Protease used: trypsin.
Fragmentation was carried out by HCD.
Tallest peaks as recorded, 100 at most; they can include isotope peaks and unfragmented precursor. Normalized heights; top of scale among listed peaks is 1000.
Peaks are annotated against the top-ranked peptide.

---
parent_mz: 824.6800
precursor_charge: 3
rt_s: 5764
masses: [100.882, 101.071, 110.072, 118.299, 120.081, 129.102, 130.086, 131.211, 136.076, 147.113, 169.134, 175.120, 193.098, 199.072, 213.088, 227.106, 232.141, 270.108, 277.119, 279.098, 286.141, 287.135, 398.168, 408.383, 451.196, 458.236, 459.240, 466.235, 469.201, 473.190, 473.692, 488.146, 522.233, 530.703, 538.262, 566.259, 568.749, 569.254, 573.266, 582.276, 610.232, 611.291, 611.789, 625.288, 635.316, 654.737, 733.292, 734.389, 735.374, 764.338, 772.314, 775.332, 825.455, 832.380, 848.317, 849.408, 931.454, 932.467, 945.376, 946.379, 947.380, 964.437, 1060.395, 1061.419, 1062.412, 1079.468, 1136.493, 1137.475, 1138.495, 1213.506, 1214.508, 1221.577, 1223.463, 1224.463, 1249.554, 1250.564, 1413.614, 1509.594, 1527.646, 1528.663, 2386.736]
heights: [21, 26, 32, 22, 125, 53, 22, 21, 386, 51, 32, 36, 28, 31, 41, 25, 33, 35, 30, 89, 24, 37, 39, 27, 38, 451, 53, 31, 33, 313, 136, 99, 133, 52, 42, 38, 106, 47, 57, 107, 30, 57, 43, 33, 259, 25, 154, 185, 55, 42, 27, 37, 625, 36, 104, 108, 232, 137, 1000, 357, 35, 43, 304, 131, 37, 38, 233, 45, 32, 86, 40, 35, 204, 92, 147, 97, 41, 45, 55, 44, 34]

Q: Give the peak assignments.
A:
y1 +R: 175.120
y2 +G: 232.141
y4 +PE: 458.236
y5 +D: 573.266
y5(2+): 287.135
y6 +C[Carbamidomethyl]: 733.292
y7 +D: 848.317
y8 +P: 945.376
y8(2+): 473.190
y9 +D: 1060.395
y9(2+): 530.703
y10 +Y: 1223.463
b4: 451.196
b5 +A: 522.233
b6 +L: 635.316
b7 +V: 734.389
b8 +D: 849.408
b9 +N[Deamidated]: 964.437
b10 +D: 1079.468
b11 +G: 1136.493
b11(2+): 568.749
b12 +L: 1249.554
b12(2+): 625.288
b14 +YD: 1527.646
b14(2+): 764.338
a3: 286.141
a12: 1221.577
int DP: 213.088
int YD: 279.098
int DPDC[Carbamidomethyl]: 488.146
Imm-H: 110.072
Imm-Y: 136.076
y4 iso1: 459.240
y8(2+) iso1: 473.692
b11(2+) iso1: 569.254
y8 iso1: 946.379
y8 iso2: 947.380
y10 iso1: 1224.463
b12 iso1: 1250.564

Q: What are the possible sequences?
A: {"PSEHALVDN[Deamidated]DGLYDPDC[Carbamidomethyl]DPEGR": "99%"}

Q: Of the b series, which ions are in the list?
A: b4, b5, b6, b7, b8, b9, b10, b11, b12 and b14.

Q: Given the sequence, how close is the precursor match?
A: Expected m/z 824.6800; deviation -0.1 ppm.

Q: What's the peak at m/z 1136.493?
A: m/z: 1136.493 | Ion: b11 | Description: the first 11 residues (PSEHALVDNDG), charge 1+